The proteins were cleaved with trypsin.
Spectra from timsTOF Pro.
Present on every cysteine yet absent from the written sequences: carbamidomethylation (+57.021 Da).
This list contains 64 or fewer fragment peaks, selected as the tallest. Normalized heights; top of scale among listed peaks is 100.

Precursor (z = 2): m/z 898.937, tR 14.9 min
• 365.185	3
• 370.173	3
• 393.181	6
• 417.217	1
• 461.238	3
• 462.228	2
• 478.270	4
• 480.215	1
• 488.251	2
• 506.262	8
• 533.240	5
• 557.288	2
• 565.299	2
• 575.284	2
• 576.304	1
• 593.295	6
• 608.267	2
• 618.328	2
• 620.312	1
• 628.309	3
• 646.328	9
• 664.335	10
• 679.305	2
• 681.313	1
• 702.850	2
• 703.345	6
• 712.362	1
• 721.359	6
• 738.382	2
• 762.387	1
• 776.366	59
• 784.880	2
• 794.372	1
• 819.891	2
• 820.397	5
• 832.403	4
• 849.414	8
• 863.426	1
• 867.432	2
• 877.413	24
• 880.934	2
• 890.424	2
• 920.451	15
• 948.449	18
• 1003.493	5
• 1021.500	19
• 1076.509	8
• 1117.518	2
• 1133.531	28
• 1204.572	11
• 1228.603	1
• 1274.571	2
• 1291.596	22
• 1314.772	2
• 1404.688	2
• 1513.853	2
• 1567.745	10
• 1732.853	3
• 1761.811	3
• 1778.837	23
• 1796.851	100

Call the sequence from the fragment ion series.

For precursor m/z 898.937 and charge 2+: neutral mass 1795.859 Da.

y ions in order from the C-terminus, measured from water plus a proton (19.018):
y ion 461.238: +442.220 = an unresolved gap
y ion 608.267: +147.029 = M(+15.99)
y ion 679.305: +71.038 = A
y ion 776.366: +97.061 = P
y ion 877.413: +101.047 = T
y ion 948.449: +71.036 = A
y ion 1076.509: +128.060 = Q
y ion 1133.531: +57.022 = G
y ion 1204.572: +71.041 = A
y ion 1291.596: +87.024 = S
y ion 1404.688: +113.092 = L/I
y ion 1567.745: +163.057 = Y
The last y ion falls 229.12 short of MH+, which corresponds to possibly Q + T (order not shown)

b ladder (N-terminus first), start = proton (1.007):
b ion 393.181: +392.174 = an unresolved gap
b ion 506.262: +113.081 = L/I
b ion 593.295: +87.033 = S
b ion 664.335: +71.040 = A
b ion 721.359: +57.024 = G
b ion 849.414: +128.055 = Q
b ion 920.451: +71.037 = A
b ion 1021.500: +101.049 = T

What the steps support is (229.12 Da)YLSAGQATPAM[Oxidation](442.220 Da); they leave the rest open. Mass does not tell L from I, so L stands for either.

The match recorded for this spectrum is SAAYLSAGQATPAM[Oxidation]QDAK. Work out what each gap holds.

The gap of 229.12 is SAA, calculated 229.106.
The gap of 442.220 is QDAK, calculated 442.218.
Whole peptide: calculated 1795.841 Da, measured 1795.859.

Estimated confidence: 99%
Marked peaks: 461.238 y(4), 608.267 y(5), 679.305 y(6), 776.366 y(7), 877.413 y(8), 948.449 y(9), 1076.509 y(10), 1133.531 y(11), 1204.572 y(12), 1291.596 y(13), 1404.688 y(14), 702.850 y(14)++, 1567.745 y(15), 819.891 y(16)++, 393.181 b(4), 506.262 b(5), 593.295 b(6), 664.335 b(7), 721.359 b(8), 849.414 b(9), 920.451 b(10), 1021.500 b(11), 712.362 y(7)-CH4SO, 1274.571 y(13)-NH3, 488.251 b(5)-H2O, 575.284 b(6)-H2O, 646.328 b(7)-H2O, 703.345 b(8)-H2O, 1003.493 b(11)-H2O, 365.185 a(4), 478.270 a(5), 565.299 a(6), 890.424 precursor-NH3++, 1796.851 precursor